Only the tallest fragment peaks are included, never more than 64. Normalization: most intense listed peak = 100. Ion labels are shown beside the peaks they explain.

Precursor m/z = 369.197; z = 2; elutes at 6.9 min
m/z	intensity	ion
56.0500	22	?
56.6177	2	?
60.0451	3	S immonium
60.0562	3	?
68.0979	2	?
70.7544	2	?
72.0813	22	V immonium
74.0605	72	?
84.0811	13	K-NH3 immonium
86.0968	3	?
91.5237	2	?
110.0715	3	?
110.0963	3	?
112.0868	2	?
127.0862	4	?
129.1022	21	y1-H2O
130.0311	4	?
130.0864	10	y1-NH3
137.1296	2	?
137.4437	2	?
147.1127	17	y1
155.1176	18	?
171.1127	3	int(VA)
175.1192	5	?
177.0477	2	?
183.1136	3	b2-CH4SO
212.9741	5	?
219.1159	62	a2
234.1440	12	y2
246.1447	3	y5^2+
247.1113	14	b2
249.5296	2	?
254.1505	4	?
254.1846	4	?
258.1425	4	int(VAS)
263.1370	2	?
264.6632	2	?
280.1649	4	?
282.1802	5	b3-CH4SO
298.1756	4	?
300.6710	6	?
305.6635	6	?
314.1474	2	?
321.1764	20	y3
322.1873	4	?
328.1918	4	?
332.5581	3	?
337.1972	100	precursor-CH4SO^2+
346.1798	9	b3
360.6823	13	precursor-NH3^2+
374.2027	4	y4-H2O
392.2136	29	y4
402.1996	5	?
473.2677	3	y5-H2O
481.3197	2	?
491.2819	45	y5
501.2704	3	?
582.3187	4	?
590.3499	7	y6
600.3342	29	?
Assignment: M[Oxidation]VVASSK
Assignment confidence: 99%
Modified residues: oxidation on M1
Chemical formula: C30H56N8O11S
Protein match: C-1-tetrahydrofolate synthase, cytoplasmic (MTHFD1, A4FUD0)
Protein positions: 589-595
Taxon: Bos taurus
Measured neutral mass: 736.379 Da
Stretches of unproven order: none

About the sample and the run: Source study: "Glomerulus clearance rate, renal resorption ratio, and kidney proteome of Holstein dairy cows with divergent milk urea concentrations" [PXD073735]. The origin of the sample is Bos taurus. Sample conditions: strain: German Holstein; material: kidney cortex and medulla; medium: total mixed ration, 15% crude protein. Enzyme used for proteolysis: trypsin. The spectra were recorded on Q Exactive HF.